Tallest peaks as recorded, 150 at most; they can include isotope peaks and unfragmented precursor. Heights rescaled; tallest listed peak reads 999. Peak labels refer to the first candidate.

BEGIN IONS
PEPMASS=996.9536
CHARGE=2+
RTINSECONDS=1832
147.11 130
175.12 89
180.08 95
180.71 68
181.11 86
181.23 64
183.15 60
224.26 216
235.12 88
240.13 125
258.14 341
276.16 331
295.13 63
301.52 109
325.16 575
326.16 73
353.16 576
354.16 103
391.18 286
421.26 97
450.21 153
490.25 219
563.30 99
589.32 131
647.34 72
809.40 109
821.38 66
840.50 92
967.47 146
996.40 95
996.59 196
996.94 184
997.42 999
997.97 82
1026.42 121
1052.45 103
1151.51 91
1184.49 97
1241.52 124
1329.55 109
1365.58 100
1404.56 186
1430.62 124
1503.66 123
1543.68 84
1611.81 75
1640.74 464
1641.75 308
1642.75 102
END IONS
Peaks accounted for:
147.11 → y1 +K
276.16 → y2 +E
391.18 → y3 +D
490.25 → y4 +V
589.32 → y5 +V
809.40 → y7 +GY
967.47 → y9 +SA
1329.55 → y12 +C(+57.02)SD
1430.62 → y13 +T
1543.68 → y14 +L
1640.74 → y15 +P
353.16 → b4
450.21 → b5 +P
563.30 → b6 +L
1026.42 → b10
1184.49 → b12 +SA
1241.52 → b13 +G
1404.56 → b14 +Y
1503.66 → b15 +V
258.14 → y2-H2O
1151.51 → y11-H2O
325.16 → a4
235.12 → int. HP
326.16 → a4 isotope
354.16 → b4 isotope
1641.75 → y15 isotope
1642.75 → y15 2nd isotope
Match: SGAHPLTC(+57.02)SDSAGYVVDEK
Est. probability: 0.99
Close rivals: none in contention
Monoisotopic mass: 1991.8895 Da; Explained intensity: 63%; Bond coverage: 12 of 18; Observed mass: 1991.893 Da

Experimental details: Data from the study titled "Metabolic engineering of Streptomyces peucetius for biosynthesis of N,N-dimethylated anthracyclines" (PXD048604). In terms of species, the sample is from Streptomyces peucetius subsp. caesius. Proteins were cut into peptides with trypsin. Spectra were acquired by HCD fragmentation; the instrument was Q Exactive HF.